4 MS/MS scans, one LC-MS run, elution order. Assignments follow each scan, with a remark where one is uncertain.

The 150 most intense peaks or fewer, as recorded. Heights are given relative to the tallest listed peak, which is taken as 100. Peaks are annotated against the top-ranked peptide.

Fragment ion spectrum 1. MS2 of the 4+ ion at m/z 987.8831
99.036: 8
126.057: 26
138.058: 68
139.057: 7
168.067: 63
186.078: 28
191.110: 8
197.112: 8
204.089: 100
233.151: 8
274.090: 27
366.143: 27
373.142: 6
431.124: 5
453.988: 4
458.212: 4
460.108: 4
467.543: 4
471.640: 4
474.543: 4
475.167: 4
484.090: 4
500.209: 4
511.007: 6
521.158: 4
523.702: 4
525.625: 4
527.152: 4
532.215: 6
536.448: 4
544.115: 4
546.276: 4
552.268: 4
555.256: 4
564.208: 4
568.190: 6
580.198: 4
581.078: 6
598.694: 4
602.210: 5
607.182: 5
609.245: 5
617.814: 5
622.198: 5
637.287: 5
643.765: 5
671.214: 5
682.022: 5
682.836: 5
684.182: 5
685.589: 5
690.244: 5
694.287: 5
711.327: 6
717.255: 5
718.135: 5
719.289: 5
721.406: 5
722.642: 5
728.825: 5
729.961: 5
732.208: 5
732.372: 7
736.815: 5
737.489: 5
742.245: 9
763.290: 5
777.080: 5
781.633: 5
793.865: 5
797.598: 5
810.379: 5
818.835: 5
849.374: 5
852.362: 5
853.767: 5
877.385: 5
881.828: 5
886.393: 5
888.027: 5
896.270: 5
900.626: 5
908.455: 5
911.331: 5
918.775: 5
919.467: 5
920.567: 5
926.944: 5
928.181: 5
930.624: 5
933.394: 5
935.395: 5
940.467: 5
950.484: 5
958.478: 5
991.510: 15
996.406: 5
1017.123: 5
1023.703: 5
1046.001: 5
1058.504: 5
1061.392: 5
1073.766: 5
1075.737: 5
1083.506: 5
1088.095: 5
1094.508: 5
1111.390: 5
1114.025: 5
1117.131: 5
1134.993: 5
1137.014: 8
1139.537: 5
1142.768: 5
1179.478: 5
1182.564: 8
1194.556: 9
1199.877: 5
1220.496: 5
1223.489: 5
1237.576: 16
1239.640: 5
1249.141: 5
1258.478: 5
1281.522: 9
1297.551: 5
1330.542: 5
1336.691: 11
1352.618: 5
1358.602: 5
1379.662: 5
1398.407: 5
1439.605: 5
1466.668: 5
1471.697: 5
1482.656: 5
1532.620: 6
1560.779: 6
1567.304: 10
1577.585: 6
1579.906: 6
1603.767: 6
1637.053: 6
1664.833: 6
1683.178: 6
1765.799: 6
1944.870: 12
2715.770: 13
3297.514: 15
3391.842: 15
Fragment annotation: none made
ID: no confident match

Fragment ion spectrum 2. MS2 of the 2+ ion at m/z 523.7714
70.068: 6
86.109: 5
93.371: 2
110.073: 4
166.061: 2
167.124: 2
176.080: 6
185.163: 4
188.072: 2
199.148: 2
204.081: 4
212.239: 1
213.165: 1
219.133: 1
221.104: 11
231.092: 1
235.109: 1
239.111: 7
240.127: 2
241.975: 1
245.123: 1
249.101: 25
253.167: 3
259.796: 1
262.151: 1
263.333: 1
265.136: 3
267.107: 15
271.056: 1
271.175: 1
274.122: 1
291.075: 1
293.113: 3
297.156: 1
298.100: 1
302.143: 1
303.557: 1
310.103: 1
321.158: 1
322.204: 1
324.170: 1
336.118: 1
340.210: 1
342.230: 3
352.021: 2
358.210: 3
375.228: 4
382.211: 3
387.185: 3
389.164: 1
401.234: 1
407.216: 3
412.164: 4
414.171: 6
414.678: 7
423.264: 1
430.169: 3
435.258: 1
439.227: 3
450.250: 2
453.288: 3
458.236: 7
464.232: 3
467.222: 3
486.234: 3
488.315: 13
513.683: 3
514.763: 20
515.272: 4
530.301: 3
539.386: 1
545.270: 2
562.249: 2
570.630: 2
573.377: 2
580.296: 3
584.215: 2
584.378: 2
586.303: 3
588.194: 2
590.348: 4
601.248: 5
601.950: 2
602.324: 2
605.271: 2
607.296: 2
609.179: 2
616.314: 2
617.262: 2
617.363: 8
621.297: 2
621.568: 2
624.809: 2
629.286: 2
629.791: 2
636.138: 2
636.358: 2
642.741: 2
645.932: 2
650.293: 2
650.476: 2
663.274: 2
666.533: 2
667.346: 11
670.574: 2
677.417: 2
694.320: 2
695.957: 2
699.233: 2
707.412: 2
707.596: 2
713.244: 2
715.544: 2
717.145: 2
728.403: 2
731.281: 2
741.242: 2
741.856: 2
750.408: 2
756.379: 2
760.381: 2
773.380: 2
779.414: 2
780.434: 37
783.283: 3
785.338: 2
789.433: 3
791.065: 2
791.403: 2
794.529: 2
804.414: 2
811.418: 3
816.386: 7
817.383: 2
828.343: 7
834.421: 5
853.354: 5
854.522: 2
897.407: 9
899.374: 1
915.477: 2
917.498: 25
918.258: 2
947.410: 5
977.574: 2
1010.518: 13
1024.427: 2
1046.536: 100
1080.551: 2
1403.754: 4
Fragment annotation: 219.13 y2 | 375.23 y3 | 488.32 y4 | 617.36 y5 | 780.43 y6 | 917.50 y7 | 267.11 b2 | 430.17 b3 | 358.21 y3-17 | 249.10 b2-18 | 412.16 b3-18 | 897.41 b7-18 | 239.11 a2 | 514.76 precursor-18^2 | 110.07 H immonium
ID: EHYELRSI
Reliability: very strong, 99%
Lower-ranked matches: none in contention

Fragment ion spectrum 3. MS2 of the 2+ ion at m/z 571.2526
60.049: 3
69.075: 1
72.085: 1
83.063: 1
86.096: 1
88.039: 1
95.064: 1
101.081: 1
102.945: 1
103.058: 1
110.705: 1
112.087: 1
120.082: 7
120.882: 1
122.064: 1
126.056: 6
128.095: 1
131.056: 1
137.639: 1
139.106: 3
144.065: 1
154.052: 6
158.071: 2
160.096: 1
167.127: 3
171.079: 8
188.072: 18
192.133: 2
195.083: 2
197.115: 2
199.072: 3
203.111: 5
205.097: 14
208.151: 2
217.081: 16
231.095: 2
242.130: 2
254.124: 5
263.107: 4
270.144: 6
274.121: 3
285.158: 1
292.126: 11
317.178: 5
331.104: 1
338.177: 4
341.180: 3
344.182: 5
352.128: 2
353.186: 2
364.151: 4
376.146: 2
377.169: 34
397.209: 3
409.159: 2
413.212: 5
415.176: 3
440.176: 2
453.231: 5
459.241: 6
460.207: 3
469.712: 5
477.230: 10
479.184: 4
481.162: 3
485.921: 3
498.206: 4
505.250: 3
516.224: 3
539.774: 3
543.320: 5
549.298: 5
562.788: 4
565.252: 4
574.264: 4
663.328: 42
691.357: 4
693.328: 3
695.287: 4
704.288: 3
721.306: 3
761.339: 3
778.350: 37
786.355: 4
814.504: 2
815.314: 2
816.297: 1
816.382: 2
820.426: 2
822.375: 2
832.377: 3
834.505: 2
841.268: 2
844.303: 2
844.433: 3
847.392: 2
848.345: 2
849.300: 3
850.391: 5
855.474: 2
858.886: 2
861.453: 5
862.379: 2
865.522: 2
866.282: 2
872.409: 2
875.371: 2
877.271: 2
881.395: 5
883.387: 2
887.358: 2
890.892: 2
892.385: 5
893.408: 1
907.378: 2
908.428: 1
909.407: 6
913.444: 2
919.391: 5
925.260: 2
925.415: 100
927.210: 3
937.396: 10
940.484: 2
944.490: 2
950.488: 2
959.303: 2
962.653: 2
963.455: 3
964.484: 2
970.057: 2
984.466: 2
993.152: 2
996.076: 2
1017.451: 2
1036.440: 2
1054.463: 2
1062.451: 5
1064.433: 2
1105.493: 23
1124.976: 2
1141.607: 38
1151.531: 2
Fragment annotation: none made
ID: no peptide assigned

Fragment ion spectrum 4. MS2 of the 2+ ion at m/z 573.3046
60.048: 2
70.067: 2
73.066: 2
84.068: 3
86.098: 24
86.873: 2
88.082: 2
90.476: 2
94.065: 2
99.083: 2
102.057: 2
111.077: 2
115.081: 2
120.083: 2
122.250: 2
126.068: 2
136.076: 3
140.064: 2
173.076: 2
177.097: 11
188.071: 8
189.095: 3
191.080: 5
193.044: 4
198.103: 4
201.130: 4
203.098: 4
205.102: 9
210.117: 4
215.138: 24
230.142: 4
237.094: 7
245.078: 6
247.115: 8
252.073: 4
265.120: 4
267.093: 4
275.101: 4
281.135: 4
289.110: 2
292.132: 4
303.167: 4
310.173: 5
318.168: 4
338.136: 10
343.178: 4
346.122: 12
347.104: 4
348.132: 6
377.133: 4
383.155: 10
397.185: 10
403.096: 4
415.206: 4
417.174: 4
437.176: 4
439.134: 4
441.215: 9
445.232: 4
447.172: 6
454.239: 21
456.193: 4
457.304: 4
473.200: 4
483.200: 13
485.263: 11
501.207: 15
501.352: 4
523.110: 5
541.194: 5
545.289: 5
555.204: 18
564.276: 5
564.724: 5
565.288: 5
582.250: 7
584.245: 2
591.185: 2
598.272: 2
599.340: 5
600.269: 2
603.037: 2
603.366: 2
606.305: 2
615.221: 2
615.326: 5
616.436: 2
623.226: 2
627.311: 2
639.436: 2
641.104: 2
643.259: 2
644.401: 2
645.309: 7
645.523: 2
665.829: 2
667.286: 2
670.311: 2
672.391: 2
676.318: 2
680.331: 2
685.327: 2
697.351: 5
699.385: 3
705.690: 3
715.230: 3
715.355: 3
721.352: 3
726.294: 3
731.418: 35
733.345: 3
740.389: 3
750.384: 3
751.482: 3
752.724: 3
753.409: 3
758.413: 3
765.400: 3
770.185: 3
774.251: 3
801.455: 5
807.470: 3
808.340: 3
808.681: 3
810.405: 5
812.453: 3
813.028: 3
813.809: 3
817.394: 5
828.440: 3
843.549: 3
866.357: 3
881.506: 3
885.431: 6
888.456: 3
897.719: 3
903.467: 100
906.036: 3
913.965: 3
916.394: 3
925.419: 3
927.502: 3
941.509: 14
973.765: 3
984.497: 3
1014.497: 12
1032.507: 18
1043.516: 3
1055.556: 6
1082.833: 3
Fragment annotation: none made
ID: unassigned

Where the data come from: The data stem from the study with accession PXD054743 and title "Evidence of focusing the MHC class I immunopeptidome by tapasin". The specimen is from Homo sapiens. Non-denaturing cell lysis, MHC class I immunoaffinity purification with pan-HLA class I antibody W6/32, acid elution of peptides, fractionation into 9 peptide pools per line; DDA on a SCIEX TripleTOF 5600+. Experimental condition: strain: LCL 721.220; material: B-lymphoblast cell line; genotype: HLA-B*44:05 with tapasin; extract: MHC class I immunoaffinity purified peptides, acid eluted; fraction: 4. The experiment did not involve protease digestion of the sample. The instrument in this experiment was TripleTOF 5600.